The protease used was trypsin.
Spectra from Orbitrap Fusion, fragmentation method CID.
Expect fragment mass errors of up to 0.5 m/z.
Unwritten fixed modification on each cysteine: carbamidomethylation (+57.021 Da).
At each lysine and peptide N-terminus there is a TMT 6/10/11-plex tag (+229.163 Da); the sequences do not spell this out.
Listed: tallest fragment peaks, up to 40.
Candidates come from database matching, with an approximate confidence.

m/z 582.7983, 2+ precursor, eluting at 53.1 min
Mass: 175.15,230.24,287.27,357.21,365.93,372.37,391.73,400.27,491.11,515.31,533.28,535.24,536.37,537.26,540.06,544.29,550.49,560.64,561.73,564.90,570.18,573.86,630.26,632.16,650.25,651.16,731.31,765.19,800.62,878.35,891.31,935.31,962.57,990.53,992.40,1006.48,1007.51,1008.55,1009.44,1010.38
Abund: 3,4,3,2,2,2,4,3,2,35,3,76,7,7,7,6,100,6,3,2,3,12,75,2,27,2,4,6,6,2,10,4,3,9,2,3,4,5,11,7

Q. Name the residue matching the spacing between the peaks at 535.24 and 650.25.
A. The distance between the peaks is 115.01, which fits the residue mass of aspartate (D), 115.03.

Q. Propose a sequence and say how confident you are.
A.
1) GIDDTCVR: 99%

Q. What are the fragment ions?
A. y4+ (535.24), b4+ (630.26), b3+ (515.31), y5+ (650.25), p-H2O++ (573.86), b6+ (891.31), b7+ (990.53), y4+ M+1 (536.37), y6+ (765.19), b5+ (731.31), b2+ (400.27), b1+ (287.27), y1+ (175.15), a2+ (372.37), y5-H2O+ (632.16), y5+ M+1 (651.16), y7+ (878.35)

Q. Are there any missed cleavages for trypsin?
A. No missed sites.

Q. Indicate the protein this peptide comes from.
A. E3 ubiquitin-protein ligase (PAPYR_5673, A0ABQ8UGX6), residues 2210 to 2217.

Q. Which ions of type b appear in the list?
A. b1, b2, b3, b4, b5, b6 and b7.